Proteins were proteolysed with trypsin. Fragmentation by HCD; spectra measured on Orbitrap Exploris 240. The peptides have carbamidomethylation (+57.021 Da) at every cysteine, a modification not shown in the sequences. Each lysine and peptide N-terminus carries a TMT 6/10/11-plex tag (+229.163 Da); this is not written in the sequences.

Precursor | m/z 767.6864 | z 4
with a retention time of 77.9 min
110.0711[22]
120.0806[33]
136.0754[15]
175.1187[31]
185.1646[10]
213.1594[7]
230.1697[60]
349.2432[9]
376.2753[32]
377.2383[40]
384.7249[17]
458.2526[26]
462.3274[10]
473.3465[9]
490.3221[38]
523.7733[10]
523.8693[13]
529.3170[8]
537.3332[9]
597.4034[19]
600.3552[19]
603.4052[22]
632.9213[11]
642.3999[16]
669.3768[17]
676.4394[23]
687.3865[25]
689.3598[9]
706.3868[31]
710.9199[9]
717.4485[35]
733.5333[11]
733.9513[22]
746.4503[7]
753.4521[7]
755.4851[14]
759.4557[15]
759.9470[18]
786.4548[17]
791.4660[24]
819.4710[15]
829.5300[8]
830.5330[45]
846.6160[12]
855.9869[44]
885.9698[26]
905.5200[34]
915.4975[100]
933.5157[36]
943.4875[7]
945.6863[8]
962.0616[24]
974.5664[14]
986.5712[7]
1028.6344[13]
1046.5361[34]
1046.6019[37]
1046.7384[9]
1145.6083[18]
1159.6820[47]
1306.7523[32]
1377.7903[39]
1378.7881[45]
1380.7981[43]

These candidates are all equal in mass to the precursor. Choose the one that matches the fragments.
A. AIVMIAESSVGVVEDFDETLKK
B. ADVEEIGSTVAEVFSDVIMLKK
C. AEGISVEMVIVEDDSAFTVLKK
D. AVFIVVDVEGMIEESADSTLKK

Answer: C
Counting the matched b and y ions gives 3 for A, 4 for B, 21 for C and 4 for D.

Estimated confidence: 0.99
Assigned peaks: 376.2753 -> y1, 733.5333 -> y2, 846.6160 -> y3, 945.6863 -> y4, 473.3465 -> y4^2+, 1046.7384 -> y5, 523.8693 -> y5^2+, 597.4034 -> y6^2+, 632.9213 -> y7^2+, 676.4394 -> y8^2+, 733.9513 -> y9^2+, 791.4660 -> y10^2+, 855.9869 -> y11^2+, 905.5200 -> y12^2+, 962.0616 -> y13^2+, 600.3552 -> b4, 687.3865 -> b5, 786.4548 -> b6, 915.4975 -> b7, 1046.5361 -> b8, 1145.6083 -> b9, 669.3768 -> b5-H2O, 120.0806 -> immonium F, 230.1697 -> tag ion
Further peaks fit a co-eluting peptide: FILNLPTFSVR [z=2] - 175.1187 -> y1, 490.3221 -> b2, 603.4052 -> b3, 706.3868 -> y6, 717.4485 -> b4, 819.4710 -> y7, 830.5330 -> b5, 933.5157 -> y8, 1028.6344 -> b7, 1046.6019 -> y9, 1159.6820 -> y10